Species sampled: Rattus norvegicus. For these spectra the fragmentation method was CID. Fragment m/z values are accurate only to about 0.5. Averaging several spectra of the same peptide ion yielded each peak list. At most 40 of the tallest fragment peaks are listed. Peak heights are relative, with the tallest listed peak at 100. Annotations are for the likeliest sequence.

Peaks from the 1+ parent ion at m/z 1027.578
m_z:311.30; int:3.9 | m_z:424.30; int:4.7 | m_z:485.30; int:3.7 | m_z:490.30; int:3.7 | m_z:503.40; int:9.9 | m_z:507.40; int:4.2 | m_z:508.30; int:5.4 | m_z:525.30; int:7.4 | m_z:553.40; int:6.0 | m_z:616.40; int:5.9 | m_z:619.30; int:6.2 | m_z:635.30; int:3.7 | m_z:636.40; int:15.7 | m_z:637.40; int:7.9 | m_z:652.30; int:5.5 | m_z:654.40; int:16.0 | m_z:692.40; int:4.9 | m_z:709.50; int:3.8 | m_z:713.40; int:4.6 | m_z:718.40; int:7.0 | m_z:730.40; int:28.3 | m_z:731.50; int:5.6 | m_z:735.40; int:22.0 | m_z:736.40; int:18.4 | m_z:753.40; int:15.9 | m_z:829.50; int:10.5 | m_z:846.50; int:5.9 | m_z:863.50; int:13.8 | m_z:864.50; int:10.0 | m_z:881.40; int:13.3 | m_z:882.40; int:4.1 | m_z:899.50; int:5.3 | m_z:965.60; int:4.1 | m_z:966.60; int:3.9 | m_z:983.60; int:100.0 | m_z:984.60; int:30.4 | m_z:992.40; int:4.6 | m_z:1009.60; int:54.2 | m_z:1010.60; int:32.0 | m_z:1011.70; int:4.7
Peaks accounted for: 503.40: y4 | 616.40: y5 +I | 730.40: y6 +N | 829.50: y7 +V | 654.40: b6 | 753.40: b7 +V | 881.40: b8 +Q | 636.40: b6-H2O | 735.40: b7-H2O | 863.50: b8-H2O | 1009.60: precursor-H2O | 637.40: b6-H2O M+1 | 731.50: y6 M+1 | 882.40: b8 M+1
Ranked matches:
1. TPVNIEVQK | 0.99
PTMs: none
Elemental formula: C45H78N12O15
Theoretical neutral mass: 1026.5710 Da
Explained intensity: 43%
Backbone bonds with an ion: 7 of 8
Source protein: Whey acidic protein (Wap, P01174)
Species: Rattus norvegicus
Residues whose order the peaks leave open: T1-P2